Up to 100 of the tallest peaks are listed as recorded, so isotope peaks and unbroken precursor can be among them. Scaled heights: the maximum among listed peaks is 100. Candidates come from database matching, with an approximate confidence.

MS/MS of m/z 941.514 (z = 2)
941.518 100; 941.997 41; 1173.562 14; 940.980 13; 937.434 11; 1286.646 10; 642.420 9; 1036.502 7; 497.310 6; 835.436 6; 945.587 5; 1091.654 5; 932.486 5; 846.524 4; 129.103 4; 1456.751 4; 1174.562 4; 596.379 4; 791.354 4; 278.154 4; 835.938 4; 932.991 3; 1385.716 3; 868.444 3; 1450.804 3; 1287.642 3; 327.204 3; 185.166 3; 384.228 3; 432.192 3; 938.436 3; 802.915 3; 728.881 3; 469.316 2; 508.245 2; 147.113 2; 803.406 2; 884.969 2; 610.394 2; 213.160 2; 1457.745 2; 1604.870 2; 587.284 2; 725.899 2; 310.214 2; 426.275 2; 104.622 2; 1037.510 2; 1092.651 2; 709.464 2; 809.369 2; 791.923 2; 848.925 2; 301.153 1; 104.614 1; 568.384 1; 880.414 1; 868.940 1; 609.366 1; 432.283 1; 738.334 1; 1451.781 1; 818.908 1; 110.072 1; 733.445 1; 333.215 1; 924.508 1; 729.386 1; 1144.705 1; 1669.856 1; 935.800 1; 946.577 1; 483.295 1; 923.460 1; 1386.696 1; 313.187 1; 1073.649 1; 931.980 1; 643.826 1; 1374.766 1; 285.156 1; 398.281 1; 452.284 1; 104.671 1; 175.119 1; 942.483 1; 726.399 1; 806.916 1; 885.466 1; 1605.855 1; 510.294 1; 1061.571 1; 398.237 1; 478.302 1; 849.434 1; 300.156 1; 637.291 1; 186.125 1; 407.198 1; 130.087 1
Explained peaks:
* 147.113 = y1 +K
* 278.154 = y2 +M
* 407.198 = y3 +E
* 508.245 = y4 +T
* 637.291 = y5 +E
* 738.334 = y6 +T
* 809.369 = y7 +A
* 880.414 = y8 +A
* 937.434 = y9 +G
* 1036.502 = y10 +V
* 1173.562 = y11 +H
* 587.284 = y11++
* 1286.646 = y12 +I
* 643.826 = y12++
* 1385.716 = y13 +V
* 1456.751 = y14 +A
* 728.881 = y14++
* 1669.856 = y17 +GGV
* 835.436 = y17++
* 884.969 = y18++ +V
* 213.160 = b2 +LV
* 327.204 = b4 +GG
* 426.275 = b5 +V
* 497.310 = b6 +A
* 596.379 = b7 +V
* 709.464 = b8 +I
* 846.524 = b9 +H
* 945.587 = b10 +V
* 1073.649 = b12 +GA
* 1604.870 = b17
* 129.103 = y1-H2O
* 130.087 = y1-NH3
* 185.166 = a2
* 398.281 = a5
* 469.316 = a6
* 568.384 = a7
* 941.518 = prec++
* 285.156 = int(GGVA)
* 301.153 = int(GAAT)
* 313.187 = int(VGGV)
* 110.072 = immonium H
* 729.386 = y14++ isotope
* 835.938 = y17++ isotope
* 885.466 = y18++ isotope
* 938.436 = y9 isotope
* 1037.510 = y10 isotope
* 1174.562 = y11 isotope
* 1287.642 = y12 isotope
* 1457.745 = y14 isotope
Top hit: LVGGVAVIHVGAATETEMK
Probability correct: 99%
Modifications: none; Chemical formula: C82H140N22O26S; Calculated monoisotopic mass: 1881.0030 Da; Protein: Chaperonin GroEL (groEL, Q72AL6); Protein positions: 372-390; Stretches of unproven order: none

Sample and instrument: The study's record names Nitratidesulfovibrio vulgaris str. Hildenborough and Methanococcus maripaludis S2. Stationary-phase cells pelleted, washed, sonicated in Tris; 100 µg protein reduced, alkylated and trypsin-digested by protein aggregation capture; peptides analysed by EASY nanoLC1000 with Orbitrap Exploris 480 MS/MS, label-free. Digest: trypsin. The spectra come from Orbitrap Exploris 480, and fragmentation was by HCD.